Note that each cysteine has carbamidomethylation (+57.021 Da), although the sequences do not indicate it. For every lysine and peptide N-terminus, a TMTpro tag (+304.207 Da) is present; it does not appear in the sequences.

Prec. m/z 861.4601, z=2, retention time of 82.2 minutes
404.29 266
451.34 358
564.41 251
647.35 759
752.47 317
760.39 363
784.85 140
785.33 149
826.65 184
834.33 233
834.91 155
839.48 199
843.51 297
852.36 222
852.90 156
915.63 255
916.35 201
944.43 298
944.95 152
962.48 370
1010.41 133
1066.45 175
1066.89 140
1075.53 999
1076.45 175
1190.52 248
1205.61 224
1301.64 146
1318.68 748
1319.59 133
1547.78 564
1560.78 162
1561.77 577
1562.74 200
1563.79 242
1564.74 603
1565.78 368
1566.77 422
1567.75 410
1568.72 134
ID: VQDLTTGWLNDR
Match confidence: 0.99
Lower-ranked matches: n/a
PTMs: only the fixed ones
Calculated monoisotopic mass: 1720.9069 Da
Matched intensity: 47%
Backbone bonds with an ion: 6 of 11
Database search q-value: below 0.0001
Precursor neutral mass: 1720.906 Da
Stretches of unproven order: T5-W8, L9-D11
Labelled peaks:
404.29: b1
647.35: b3
760.39: y6 or b4
843.51: b5-H2O
852.36: prec-H2O^2
944.43: y8-H2O or b6-H2O
962.48: y8
1075.53: y9
1076.45: y9 iso1
1190.52: y10
1205.61: b8
1301.64: y11-NH3 or b9-NH3
1318.68: y11 or b9
1547.78: b11

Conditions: The sample derives from Streptomyces formicae. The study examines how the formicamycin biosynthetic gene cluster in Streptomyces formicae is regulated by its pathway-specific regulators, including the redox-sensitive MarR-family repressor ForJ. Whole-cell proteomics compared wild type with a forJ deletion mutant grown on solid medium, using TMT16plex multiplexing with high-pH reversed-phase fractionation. Sample details: material: whole-cell biomass; medium: SFM agar; time: 5 days growth. Proteins were subjected to digestion with trypsin. Tandem mass spectra were obtained on Orbitrap Eclipse by means of CID fragmentation. Fragment m/z values are accurate only to about 0.5.